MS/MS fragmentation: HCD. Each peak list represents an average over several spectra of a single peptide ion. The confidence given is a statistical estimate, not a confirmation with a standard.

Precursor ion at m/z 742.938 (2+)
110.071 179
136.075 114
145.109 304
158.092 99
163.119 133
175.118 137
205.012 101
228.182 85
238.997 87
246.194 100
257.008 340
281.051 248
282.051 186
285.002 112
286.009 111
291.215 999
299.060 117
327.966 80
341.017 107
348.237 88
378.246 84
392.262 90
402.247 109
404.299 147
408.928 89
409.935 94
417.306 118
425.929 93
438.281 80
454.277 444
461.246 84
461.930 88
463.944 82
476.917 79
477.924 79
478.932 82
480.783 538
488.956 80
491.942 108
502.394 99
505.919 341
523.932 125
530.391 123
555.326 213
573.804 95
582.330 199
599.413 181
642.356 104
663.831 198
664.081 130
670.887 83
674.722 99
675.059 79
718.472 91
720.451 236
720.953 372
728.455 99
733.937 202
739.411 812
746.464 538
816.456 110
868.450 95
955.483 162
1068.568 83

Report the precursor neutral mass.
In daltons, 1483.861, from (m/z − 1.00728) × 2.

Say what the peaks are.
- imm(Y), 136.075
- intact tag, 145.109
- y1, 291.215
- b1, 417.306
- y2, 454.277
- a2, 502.394
- b2, 530.391
- y3, 555.326
- b3-H2O, 599.413
- y4, 642.356
- a4, 718.472
- b4-H2O, 728.455
- parent-H2O^2, 733.937
- y5, 739.411
- b4, 746.464
- y6, 868.450
- y7, 955.483
- y8, 1068.568

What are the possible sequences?
(+144.10)-K(+144.10)LSEPSTYK(+144.10)
Assignment confidence: very strong

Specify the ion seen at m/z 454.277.
The ion observed at m/z 454.277 is y2. It represents the last 2 residues (YK), charge 1+.

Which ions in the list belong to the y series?
y1, y2, y3, y4, y5, y6, y7 and y8.

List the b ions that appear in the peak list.
b1, b2 and b4.